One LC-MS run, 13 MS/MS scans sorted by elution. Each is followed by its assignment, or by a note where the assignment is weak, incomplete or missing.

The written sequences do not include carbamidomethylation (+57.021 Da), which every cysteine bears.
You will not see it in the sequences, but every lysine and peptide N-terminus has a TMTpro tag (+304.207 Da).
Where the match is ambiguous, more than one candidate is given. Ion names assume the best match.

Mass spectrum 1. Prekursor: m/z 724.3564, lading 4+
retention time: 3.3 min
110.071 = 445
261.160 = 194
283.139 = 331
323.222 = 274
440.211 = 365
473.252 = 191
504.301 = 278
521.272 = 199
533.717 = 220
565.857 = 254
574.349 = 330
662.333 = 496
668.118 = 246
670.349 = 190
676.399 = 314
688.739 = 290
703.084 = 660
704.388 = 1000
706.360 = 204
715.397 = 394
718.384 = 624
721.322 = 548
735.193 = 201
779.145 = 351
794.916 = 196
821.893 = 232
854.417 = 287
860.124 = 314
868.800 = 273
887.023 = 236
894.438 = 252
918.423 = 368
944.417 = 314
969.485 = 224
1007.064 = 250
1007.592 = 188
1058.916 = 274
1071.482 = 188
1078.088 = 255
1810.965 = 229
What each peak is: 1071.482 (y10), 918.423 (y18 2+), 504.301 (b2 +AQ), 704.388 (b4 +EA), 969.485 (b7-NH3), 676.399 (a4)
Ranking:
#1 AQEAPGQAEPPAAAEVQGAGNENEPR isolated at M+2 [0.45]

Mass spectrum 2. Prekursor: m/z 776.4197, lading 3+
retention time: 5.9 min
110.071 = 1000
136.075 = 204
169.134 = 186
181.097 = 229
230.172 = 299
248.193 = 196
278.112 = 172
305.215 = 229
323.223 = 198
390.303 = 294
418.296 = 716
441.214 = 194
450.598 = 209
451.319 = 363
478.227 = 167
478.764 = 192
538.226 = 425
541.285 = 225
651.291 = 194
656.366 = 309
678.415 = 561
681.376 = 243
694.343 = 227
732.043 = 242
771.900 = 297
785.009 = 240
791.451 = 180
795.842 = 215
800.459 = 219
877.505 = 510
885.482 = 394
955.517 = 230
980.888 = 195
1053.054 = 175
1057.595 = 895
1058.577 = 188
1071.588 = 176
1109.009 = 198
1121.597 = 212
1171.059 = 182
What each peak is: 681.376 (y5), 877.505 (y7 +PV), 1121.597 (y9 +PM[+15.9949]), 418.296 (b1 +I), 678.415 (b3 +PY), 955.517 (b5 +YN), 1057.595 (y9-CH4SO), 390.303 (a1), 441.214 (int(PM[+15.9949]PV)), 538.226 (int(PYYN)), 110.071 (immonium H), 136.075 (immonium Y), 305.215 (whole tag)
Ranking:
#1 IPYYNIHPM[+15.9949]PVHLQQR isolated at M+1 [0.60]
#2 IPYYNIHP[+15.9949]MPVHLQQR isolated at M+1 [0.05]
The fragments leave the site open.

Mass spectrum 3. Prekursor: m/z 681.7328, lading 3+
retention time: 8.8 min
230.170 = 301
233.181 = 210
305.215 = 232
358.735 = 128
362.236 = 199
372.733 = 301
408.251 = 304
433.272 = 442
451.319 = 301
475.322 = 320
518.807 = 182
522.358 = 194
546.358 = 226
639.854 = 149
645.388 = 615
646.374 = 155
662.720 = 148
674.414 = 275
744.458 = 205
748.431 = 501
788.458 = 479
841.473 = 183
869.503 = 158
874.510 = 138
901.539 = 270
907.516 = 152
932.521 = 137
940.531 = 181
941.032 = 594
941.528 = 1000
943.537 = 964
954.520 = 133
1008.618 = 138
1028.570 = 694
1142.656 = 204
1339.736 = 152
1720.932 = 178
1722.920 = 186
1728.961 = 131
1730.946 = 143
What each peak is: 1028.570 (y9), 475.322 (b2 +LG), 788.458 (b5 +PES), 901.539 (b6 +L), 305.215 (whole tag)
Ranking:
#1 LGPESLINDVLAELVR isolated at M+1 [0.55]

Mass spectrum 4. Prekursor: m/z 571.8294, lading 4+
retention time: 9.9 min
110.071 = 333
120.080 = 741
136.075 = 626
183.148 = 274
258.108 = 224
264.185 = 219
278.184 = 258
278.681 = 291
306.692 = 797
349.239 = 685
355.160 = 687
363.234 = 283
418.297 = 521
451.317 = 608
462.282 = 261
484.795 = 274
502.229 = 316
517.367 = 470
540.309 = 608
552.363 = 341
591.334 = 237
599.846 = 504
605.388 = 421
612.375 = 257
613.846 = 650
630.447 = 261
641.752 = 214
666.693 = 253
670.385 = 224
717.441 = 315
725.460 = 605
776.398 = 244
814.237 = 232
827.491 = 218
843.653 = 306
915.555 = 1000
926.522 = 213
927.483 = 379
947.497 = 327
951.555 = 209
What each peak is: 451.317 (y1 +K), 552.363 (y2 +T), 418.297 (b1 +L), 278.184 (b2 2+ +H), 612.375 (b3 +G), 306.692 (b3 2+), 725.460 (b4 +L), 363.234 (b4 2+), 951.555 (b6 +PE), 540.309 (b7 2+ +Q), 613.846 (b8 2+ +F), 670.385 (b9 2+ +L), 605.388 (y3-H2O), 926.522 (y6-H2O), 258.108 (int(EQ)), 355.160 (int(PEQ)), 502.229 (int(PEQF)), 110.071 (immonium H), 120.080 (immonium F), 136.075 (immonium Y)
Ranking:
#1 LHGLPEQFLYGTATK isolated at M+1 [0.99]
Modified residues: only the fixed ones; Organism: Homo sapiens

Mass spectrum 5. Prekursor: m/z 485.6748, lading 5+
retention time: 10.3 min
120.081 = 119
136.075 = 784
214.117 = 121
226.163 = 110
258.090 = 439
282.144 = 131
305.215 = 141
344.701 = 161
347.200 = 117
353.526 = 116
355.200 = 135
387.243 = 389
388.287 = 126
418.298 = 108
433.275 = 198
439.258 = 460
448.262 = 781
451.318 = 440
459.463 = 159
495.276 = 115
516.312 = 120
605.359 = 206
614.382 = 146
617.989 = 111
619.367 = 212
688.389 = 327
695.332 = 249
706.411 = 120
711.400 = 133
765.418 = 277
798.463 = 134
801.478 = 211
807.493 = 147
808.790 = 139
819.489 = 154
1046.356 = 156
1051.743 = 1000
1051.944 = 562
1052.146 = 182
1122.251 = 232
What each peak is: -
Ranking: unknown

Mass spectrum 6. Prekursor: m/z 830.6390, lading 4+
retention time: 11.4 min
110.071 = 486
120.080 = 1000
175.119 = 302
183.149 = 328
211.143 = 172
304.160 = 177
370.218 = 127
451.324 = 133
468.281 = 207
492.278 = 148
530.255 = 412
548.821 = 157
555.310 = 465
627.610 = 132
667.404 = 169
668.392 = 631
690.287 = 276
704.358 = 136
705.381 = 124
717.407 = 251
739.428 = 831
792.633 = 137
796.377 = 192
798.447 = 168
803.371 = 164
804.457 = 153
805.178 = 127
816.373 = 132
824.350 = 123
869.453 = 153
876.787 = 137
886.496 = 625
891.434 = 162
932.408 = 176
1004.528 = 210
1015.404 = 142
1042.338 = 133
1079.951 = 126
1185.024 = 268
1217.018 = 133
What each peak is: 175.119 (y1 +R), 304.160 (y2 +E), 530.255 (y4 +PE), 690.287 (y5 +C), 803.371 (y6 +L), 932.408 (y7 +E), 1217.018 (y19 2+), 468.281 (b1 +Y), 555.310 (b2 +S), 668.392 (b3 +I), 739.428 (b4 +A), 886.496 (b5 +F), 796.377 (b17 3+), 1185.024 (y19-CH4SO 2+), 183.149 (int(PL-CO)), 211.143 (int(PL)), 110.071 (immonium H), 120.080 (immonium F)
Ranking:
#1 YSIAFPLLCTHFM[+15.9949]SCTHELCPEER isolated at M+1 [0.90]
Modified residues: oxidation on M13; Organism: Homo sapiens

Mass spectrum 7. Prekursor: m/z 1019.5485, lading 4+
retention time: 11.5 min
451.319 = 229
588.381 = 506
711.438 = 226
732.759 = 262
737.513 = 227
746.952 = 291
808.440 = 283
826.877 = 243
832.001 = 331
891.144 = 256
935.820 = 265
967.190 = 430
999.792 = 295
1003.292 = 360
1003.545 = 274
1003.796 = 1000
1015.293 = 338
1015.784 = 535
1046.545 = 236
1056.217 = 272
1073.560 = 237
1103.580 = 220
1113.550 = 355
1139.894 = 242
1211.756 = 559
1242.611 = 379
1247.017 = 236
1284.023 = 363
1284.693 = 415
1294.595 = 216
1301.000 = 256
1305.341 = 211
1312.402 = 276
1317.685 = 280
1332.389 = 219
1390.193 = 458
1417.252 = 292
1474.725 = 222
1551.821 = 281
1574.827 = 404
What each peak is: 451.319 (y1 +K), 588.381 (y2 +H), 1242.611 (y20 2+), 1113.550 (y29 3+), 737.513 (b1 +K), 711.438 (b8 2+), 746.952 (b9 2+ +A), 832.001 (b11 2+ +VA), 1056.217 (b25 3+), 1417.252 (b22-H2O 2+), 1574.827 (b25-H2O 2+), 1003.545 (precursor-CH4SO 4+), 1015.293 (precursor-NH3 4+), 1003.796 (precursor-CH4SO 4+ 13C)
Ranking:
#1 KVADALTNAVAHVDDM[+15.9949]PNALSALSDLHAHK with a sodium ion in place of a proton (+21.982 Da); the site is not settled [0.35]

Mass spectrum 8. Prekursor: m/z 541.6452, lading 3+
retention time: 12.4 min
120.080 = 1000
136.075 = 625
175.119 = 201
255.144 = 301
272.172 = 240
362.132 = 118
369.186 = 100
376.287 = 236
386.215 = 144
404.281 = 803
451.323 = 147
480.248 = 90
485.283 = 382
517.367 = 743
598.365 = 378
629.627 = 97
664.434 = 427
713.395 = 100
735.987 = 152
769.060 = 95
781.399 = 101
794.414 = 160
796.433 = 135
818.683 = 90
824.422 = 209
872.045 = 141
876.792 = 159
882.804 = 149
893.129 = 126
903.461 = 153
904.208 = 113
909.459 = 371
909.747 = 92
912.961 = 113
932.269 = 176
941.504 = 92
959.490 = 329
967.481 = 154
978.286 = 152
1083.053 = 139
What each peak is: 175.119 (y1 +R), 272.172 (y2 +P), 386.215 (y3 +N), 485.283 (y4 +V), 598.365 (y5 +L), 713.395 (y6 +D), 796.433 (y7 +T[-18.0106]), 959.490 (y8 +Y), 480.248 (y8 2+), 404.281 (b1 +V), 517.367 (b2 +L), 664.434 (b3 +F), 255.144 (y2-NH3), 369.186 (y3-NH3), 376.287 (a1), 362.132 (int(YT[-18.0106]D)), 120.080 (immonium F), 136.075 (immonium Y)
Ranking:
#1 VLFYT[-18.0106]DLVNPR [0.85]
Modified residues: dehydration on T5; Organism: Homo sapiens

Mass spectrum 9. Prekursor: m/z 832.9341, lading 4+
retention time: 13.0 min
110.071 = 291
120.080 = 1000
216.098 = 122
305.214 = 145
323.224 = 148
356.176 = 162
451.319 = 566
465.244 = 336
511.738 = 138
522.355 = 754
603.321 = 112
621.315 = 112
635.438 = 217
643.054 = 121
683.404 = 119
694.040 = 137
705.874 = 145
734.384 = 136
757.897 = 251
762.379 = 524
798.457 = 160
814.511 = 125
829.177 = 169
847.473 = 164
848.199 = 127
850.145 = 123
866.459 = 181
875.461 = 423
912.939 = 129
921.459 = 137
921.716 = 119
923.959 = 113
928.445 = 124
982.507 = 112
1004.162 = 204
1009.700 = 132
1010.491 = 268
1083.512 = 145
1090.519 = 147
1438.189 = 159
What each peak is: 451.319 (y1 +K), 522.355 (y2 +A), 635.438 (y3 +L), 110.071 (immonium H), 305.214 (whole tag)
Ranking:
#1 M[+15.9949]QMNTNQLTSIHADLCQLCLLAK isolated at M+1 [0.40]
#2 MQM[+15.9949]NTNQLTSIHADLCQLCLLAK isolated at M+1 [0.15]
The fragments leave the site open.

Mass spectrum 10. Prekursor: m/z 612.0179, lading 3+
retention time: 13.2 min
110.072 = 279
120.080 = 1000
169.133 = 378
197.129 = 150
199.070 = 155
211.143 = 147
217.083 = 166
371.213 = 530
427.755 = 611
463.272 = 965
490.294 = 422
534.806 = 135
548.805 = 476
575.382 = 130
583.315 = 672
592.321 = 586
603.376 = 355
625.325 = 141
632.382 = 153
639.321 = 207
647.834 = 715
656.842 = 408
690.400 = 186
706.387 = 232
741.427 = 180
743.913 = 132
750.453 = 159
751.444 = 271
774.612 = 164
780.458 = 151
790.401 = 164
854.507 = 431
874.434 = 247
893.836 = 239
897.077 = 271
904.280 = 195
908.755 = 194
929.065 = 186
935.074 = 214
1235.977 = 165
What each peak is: -
Ranking: unknown

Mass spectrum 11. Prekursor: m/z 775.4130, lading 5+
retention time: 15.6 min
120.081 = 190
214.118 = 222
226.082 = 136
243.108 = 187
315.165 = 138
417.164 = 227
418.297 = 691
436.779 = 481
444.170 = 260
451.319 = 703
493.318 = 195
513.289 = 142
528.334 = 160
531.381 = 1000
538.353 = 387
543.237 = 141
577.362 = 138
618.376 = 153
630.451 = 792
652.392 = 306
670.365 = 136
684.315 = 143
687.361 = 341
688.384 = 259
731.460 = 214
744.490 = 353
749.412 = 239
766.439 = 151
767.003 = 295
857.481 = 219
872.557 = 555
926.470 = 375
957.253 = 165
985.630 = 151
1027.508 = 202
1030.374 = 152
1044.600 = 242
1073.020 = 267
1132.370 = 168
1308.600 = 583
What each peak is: 451.319 (y1 +K), 538.353 (y2 +S), 652.392 (y3 +N), 766.439 (y4 +N), 926.470 (y5 +C), 1027.508 (y6 +T), 418.297 (b1 +I), 531.381 (b2 +L), 630.451 (b3 +V), 744.490 (b4 +N), 872.557 (b5 +Q), 985.630 (b6 +L), 749.412 (y4-NH3), 214.118 (int(VN)), 243.108 (int(NQ)), 315.165 (int(LSN)), 417.164 (int(SVDD)), 444.170 (int(DDVN))
Ranking:
#1 ILVNQLSVDDVNVLTCATGTLSNLTCNNSK isolated at M+1 [0.90]
Modified residues: only the fixed ones; Organism: Homo sapiens

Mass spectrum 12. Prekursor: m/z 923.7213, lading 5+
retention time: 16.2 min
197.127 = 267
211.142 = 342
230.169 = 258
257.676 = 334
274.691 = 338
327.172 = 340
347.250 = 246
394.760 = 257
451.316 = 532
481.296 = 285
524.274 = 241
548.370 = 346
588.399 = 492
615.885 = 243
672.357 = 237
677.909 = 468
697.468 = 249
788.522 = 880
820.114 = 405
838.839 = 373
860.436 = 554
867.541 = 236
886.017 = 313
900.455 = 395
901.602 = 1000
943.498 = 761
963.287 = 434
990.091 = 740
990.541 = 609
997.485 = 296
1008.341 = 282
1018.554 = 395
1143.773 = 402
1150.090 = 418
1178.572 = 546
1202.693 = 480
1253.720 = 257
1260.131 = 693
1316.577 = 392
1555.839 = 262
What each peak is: 451.316 (y1 +K), 548.370 (y2 +P), 274.691 (y2 2+), 990.091 (y17 2+), 788.522 (b5), 901.602 (b6 +L)
Ranking:
#1 LASVLLYSDYGIGEVPVEPLDVPLPSTIRPASPVAGSPK isolated at M+2 [0.60]

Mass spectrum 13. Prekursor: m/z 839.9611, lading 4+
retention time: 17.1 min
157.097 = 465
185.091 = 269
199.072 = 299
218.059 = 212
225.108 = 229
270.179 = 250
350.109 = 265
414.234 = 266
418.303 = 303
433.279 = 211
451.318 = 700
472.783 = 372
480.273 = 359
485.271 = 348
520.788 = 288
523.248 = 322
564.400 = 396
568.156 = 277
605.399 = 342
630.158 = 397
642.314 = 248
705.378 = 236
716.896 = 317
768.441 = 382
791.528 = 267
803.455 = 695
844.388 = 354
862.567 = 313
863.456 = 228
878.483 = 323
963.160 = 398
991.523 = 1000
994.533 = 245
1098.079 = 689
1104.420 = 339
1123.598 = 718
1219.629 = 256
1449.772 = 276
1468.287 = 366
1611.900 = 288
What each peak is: 451.318 (y1 +K), 564.400 (y2 +I), 418.303 (b1 +L), 803.455 (b6)
Ranking:
#1 LEAAGGPSALNFDSPSSLFESLISPIK isolated at M+1 [0.60]

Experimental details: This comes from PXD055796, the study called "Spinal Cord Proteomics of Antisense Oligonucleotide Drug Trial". In terms of species, the sample is from Homo sapiens. Sample conditions: run type: fraction series; material: spinal cord tissue; extract: high-pH reversed-phase peptide fraction; fraction: 24. The digestion used trypsin. Recorded with HCD fragmentation (instrument: Orbitrap Astral).